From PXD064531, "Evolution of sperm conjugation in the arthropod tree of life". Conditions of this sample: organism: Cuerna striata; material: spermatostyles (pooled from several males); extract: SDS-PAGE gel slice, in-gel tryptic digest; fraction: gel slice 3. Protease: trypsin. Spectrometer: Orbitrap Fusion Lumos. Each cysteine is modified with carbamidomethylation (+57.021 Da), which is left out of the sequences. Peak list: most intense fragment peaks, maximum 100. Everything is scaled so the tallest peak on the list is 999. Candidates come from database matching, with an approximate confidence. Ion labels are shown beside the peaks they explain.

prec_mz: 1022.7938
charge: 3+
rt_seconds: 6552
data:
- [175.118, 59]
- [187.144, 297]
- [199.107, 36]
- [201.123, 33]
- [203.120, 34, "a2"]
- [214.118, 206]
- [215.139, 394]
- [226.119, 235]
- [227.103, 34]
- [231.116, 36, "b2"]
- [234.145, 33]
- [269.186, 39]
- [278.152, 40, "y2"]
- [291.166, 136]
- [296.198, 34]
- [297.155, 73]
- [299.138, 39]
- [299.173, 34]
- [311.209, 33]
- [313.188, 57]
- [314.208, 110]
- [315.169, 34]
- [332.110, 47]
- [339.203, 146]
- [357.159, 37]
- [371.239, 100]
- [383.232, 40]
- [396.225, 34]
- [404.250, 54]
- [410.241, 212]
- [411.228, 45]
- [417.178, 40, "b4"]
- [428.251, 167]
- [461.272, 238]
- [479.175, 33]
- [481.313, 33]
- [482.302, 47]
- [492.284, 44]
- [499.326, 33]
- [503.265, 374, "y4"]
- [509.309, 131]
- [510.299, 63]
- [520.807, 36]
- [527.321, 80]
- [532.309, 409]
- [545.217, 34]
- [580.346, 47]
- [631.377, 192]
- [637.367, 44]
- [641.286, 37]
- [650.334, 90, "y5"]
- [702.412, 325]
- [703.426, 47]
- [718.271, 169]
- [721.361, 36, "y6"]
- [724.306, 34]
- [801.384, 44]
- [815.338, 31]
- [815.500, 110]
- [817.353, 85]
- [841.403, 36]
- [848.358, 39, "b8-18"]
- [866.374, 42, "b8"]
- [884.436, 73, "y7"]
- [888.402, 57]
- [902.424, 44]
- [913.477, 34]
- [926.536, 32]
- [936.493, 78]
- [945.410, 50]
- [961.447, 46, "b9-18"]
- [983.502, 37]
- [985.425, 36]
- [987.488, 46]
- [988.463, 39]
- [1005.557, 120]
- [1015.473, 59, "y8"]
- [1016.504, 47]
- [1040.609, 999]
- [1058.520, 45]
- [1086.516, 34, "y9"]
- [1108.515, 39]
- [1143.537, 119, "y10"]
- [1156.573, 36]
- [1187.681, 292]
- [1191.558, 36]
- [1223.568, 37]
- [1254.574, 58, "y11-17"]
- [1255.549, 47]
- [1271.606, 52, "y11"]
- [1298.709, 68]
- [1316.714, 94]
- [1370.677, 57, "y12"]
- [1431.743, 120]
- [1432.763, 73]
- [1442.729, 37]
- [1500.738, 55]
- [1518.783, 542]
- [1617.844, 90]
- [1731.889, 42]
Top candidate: MVADTFNSIPGMSCNAVQGAMYAFPQMK
Certainty: 90%
Modifications: only the fixed ones
Formula: C132H204N34O40S5
Error: +0.6 ppm
Source protein: alanine transaminase (g.42506, A0A1B6ENS5)
Residues: 448-475
Measured neutral mass: 3065.360 Da
Order not fixed by the main ion series: M1-V2, A3-D4, T5-S8, I9-A16, P25-Q26, M27-K28